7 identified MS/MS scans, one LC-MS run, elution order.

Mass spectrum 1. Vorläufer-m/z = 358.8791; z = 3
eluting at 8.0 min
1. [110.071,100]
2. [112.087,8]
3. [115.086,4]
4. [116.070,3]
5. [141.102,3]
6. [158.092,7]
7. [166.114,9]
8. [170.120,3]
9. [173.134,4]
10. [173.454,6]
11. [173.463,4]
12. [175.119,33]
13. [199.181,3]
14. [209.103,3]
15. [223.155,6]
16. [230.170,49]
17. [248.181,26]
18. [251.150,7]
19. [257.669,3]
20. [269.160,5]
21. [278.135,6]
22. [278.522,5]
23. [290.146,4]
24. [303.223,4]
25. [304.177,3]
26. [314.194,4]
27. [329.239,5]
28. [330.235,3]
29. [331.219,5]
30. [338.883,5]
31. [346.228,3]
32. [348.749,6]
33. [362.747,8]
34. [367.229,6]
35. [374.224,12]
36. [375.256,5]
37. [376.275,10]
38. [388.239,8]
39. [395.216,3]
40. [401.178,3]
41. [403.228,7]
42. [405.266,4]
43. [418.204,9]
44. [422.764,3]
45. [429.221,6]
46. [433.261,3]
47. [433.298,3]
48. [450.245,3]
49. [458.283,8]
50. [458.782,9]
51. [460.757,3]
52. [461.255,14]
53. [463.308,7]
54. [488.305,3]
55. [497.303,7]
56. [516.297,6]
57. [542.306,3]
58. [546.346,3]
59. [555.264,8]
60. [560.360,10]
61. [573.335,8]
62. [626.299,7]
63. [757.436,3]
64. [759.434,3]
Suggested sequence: (+229.16)-TGQIDRR (0.95)
Identified fragments: 175.119 is y1, 166.114 is y2++, 331.219 is b1, 388.239 is b2, 516.297 is b3, 158.092 is y1-NH3, 314.194 is y2-NH3, 429.221 is y3-NH3, 542.306 is y4-NH3, 303.223 is a1, 488.305 is a3, 112.087 is imm(R-NH3), 230.170 is whole tag

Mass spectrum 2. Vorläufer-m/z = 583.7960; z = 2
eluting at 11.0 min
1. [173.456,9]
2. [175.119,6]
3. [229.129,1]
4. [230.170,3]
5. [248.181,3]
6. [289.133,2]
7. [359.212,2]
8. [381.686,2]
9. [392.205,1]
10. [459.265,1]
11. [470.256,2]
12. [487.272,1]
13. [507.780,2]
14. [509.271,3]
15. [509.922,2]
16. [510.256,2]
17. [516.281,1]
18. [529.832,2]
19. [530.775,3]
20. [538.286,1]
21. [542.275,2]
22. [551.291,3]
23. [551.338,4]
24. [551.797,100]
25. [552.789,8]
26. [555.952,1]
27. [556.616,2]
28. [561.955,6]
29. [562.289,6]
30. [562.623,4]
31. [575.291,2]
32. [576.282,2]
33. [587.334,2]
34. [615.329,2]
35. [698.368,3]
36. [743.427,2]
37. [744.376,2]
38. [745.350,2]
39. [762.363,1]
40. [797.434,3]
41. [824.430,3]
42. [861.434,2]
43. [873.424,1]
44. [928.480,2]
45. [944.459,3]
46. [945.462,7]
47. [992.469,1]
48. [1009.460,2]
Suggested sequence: (+229.16)-EQQM(+15.99)VMR (0.90)
Identified fragments: 175.119 is y1, 359.212 is b1, 487.272 is b2, 615.329 is b3, 762.363 is b4, 861.434 is b5, 992.469 is b6, 289.133 is y2-NH3, 698.368 is b4-CH4SO, 797.434 is b5-CH4SO, 928.480 is b6-CH4SO, 587.334 is a3, 551.797 is precursor-CH4SO++, 230.170 is whole tag

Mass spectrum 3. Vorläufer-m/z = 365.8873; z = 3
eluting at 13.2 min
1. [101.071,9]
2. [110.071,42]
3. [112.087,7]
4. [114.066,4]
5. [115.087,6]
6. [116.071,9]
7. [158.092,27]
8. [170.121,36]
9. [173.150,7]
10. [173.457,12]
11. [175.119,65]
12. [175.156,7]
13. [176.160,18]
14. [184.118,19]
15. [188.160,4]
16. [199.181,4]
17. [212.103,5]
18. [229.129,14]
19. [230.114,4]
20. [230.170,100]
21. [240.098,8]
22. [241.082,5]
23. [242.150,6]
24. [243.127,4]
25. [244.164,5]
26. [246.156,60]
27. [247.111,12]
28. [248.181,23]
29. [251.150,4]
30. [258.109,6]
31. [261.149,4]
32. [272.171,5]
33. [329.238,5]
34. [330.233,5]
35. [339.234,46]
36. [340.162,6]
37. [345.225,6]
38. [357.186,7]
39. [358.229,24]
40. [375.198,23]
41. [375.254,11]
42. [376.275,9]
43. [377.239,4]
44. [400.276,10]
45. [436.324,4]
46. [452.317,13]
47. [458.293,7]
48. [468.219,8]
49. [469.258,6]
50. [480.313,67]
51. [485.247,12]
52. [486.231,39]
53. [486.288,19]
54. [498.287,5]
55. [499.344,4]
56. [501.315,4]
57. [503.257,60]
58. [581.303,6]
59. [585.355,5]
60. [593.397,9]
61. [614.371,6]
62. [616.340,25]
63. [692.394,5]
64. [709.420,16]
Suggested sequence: (+229.16)-HLLQEAR (0.99)
Identified fragments: 175.119 is y1, 246.156 is y2, 375.198 is y3, 503.257 is y4, 616.340 is y5, 184.118 is b1++, 480.313 is b2, 593.397 is b3, 158.092 is y1-NH3, 229.129 is y2-NH3, 357.186 is y3-H2O, 485.247 is y4-H2O, 486.231 is y4-NH3, 243.127 is y4-H2O++, 339.234 is a1, 452.317 is a2, 230.114 is QE-CO internal, 240.098 is QE-H2O internal, 242.150 is LQ internal, 258.109 is QE internal, 101.071 is imm(Q), 110.071 is imm(H), 112.087 is imm(R-NH3), 230.170 is whole tag

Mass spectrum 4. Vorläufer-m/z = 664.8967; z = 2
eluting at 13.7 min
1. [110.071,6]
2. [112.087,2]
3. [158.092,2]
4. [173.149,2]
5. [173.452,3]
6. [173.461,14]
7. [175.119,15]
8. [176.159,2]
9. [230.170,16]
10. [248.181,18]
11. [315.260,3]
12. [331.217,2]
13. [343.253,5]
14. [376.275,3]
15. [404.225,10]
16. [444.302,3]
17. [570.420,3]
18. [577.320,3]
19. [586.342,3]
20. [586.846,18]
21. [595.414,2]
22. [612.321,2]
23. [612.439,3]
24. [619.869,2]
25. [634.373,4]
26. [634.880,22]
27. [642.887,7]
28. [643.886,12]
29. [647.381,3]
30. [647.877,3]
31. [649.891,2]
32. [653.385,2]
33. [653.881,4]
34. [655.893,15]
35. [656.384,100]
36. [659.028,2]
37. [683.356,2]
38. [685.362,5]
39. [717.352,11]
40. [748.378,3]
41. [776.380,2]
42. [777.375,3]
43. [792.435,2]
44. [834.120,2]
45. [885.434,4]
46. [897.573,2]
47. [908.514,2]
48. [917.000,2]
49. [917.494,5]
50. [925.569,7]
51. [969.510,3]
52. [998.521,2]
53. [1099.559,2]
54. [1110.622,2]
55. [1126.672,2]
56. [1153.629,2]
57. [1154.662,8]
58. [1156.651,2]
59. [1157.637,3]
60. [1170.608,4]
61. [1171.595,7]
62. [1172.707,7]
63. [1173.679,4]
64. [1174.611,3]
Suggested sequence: (+229.16)-IIRPSETAGR (0.90)
Identified fragments: 175.119 is y1, 404.225 is y4, 717.352 is y7, 343.253 is b1, 612.439 is b3, 925.569 is b6, 158.092 is y1-NH3, 969.510 is y9-NH3, 595.414 is b3-NH3, 315.260 is a1, 897.573 is a6, 655.893 is precursor-H2O++, 656.384 is precursor-NH3++, 112.087 is imm(R-NH3), 230.170 is whole tag

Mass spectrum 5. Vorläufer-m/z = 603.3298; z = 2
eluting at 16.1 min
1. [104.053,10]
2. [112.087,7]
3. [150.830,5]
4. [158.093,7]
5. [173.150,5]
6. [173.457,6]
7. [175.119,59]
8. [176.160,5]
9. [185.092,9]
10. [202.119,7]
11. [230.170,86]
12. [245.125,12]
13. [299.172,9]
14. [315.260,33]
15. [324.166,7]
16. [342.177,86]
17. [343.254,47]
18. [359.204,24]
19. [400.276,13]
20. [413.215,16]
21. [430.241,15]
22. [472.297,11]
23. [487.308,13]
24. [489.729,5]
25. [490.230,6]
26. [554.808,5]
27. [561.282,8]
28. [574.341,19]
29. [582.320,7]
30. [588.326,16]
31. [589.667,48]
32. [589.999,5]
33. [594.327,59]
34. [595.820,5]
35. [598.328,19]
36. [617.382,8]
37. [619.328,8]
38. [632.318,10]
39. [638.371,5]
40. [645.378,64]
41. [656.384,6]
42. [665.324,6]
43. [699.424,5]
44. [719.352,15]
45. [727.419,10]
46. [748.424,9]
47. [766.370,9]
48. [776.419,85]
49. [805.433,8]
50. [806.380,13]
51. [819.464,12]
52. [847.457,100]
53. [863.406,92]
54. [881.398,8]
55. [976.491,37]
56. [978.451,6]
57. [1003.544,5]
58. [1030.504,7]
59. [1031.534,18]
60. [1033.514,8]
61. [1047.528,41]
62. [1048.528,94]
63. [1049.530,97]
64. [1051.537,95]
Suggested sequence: (+229.16)-LGSSAMAPSR (0.99)
Identified fragments: 175.119 is y1, 359.204 is y3, 430.241 is y4, 561.282 is y5, 632.318 is y6, 719.352 is y7, 806.380 is y8, 863.406 is y9, 343.254 is b1, 400.276 is b2, 487.308 is b3, 574.341 is b4, 645.378 is b5, 776.419 is b6, 847.457 is b7, 1031.534 is b9, 158.093 is y1-NH3, 245.125 is y2-NH3, 342.177 is y3-NH3, 413.215 is y4-NH3, 315.260 is a1, 617.382 is a5, 748.424 is a6, 819.464 is a7, 1003.544 is a9, 594.327 is precursor-H2O++, 185.092 is PS internal, 104.053 is imm(M), 112.087 is imm(R-NH3), 230.170 is whole tag

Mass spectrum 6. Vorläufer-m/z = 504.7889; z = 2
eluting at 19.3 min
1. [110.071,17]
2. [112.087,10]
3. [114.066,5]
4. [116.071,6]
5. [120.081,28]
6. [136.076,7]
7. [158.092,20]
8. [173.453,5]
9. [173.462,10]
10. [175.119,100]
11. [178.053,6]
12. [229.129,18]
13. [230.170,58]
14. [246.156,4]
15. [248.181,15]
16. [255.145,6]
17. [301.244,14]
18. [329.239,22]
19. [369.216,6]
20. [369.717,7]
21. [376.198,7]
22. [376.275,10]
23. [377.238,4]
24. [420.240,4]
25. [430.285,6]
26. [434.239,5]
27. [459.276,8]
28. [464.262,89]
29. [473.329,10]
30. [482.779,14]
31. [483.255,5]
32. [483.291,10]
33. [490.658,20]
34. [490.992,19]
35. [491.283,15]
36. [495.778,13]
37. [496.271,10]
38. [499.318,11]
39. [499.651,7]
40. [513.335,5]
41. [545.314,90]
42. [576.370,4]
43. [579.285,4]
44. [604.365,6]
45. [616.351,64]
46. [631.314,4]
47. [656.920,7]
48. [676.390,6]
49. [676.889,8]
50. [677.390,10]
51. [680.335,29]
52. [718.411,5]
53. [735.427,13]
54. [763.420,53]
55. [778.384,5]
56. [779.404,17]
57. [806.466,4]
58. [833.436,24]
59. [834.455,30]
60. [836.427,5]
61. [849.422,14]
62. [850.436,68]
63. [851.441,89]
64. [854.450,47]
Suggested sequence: (+229.16)-VTDAFAR (0.99)
Identified fragments: 175.119 is y1, 246.156 is y2, 464.262 is y4, 579.285 is y5, 680.335 is y6, 329.239 is b1, 430.285 is b2, 545.314 is b3, 616.351 is b4, 763.420 is b5, 834.455 is b6, 158.092 is y1-NH3, 229.129 is y2-NH3, 376.198 is y3-NH3, 301.244 is a1, 735.427 is a5, 806.466 is a6, 495.778 is precursor-H2O++, 496.271 is precursor-NH3++, 112.087 is imm(R-NH3), 120.081 is imm(F), 230.170 is whole tag

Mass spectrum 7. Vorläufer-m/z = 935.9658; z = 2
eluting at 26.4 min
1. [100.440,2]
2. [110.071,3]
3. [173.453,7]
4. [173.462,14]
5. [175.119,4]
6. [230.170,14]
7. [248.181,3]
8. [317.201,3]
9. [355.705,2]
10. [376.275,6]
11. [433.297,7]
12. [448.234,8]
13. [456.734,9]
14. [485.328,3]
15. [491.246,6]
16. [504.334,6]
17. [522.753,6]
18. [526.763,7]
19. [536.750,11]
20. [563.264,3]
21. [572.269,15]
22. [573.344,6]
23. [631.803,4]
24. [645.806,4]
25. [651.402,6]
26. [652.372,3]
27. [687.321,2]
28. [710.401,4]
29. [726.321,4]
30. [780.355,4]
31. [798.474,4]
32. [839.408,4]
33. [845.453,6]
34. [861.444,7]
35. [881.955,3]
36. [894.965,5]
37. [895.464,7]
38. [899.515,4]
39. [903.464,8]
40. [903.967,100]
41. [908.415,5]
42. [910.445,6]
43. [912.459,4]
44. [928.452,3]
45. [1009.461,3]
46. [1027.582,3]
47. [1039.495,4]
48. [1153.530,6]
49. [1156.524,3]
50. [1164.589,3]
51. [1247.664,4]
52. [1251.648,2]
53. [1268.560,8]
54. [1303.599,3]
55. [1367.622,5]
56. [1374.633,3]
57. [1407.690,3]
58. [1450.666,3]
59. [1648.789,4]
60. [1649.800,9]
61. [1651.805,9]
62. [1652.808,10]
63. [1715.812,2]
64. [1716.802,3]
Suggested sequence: (+229.16)-SM(+15.99)C(+57.02)GYQTFFAGK(+229.16) (0.90)
Identified fragments: 376.275 is y1, 433.297 is y2, 504.334 is y3, 651.402 is y4, 798.474 is y5, 899.515 is y6, 1027.582 is y7, 1247.664 is y9, 1407.690 is y10, 317.201 is b1, 780.355 is b5-CH4SO, 908.415 is b6-CH4SO, 1009.461 is b7-CH4SO, 1156.524 is b8-CH4SO, 1303.599 is b9-CH4SO, 1374.633 is b10-CH4SO, 903.967 is precursor-CH4SO++, 230.170 is whole tag

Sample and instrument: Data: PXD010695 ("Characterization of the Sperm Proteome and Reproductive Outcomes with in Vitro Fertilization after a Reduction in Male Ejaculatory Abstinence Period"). Source organism: Homo sapiens. The sample: material: sperm from semen; clinical group: normal. Protein cleavage by trypsin. Acquisition: HCD on Orbitrap Fusion.